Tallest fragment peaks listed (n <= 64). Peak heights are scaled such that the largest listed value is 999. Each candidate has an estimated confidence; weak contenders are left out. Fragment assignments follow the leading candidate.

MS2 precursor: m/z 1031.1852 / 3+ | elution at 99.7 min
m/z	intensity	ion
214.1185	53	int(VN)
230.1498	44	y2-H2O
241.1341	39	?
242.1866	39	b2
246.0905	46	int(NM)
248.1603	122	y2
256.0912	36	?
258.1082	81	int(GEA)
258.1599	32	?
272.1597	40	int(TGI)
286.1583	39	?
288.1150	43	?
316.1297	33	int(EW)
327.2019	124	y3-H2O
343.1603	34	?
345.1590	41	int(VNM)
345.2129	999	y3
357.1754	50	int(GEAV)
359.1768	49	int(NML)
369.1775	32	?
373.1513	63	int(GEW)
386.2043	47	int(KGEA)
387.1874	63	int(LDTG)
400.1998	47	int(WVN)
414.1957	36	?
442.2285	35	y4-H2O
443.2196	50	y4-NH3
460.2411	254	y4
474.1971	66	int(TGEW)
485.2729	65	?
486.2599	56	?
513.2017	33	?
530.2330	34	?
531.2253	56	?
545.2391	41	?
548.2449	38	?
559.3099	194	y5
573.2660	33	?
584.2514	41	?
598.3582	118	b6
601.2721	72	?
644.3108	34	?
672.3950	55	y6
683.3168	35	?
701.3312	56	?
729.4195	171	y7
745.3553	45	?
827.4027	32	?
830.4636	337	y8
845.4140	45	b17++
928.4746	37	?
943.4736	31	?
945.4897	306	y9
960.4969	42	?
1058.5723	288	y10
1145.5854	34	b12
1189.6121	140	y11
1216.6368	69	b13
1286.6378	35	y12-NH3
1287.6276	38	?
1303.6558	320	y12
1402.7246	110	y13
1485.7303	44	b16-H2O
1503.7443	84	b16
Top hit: LKGEAVGTGFNAATGEWVNMLDTGIVDPTK
Confidence: near certain
Also possible: -
Precursor mass error: +0.2 ppm
Bonds covered: 17 of 29
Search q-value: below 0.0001
Protein: Chaperonin GroEL (groL, A0A0B6APH8)
Organism: Priestia megaterium
Precursor neutral mass: 3090.534 Da

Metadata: The biological material was derived from Priestia megaterium NBRC 15308 = ATCC 14581. Sample conditions: strain: NBRC 15308 (ATCC 14581). For digestion, trypsin was used. Instrument: Q Exactive.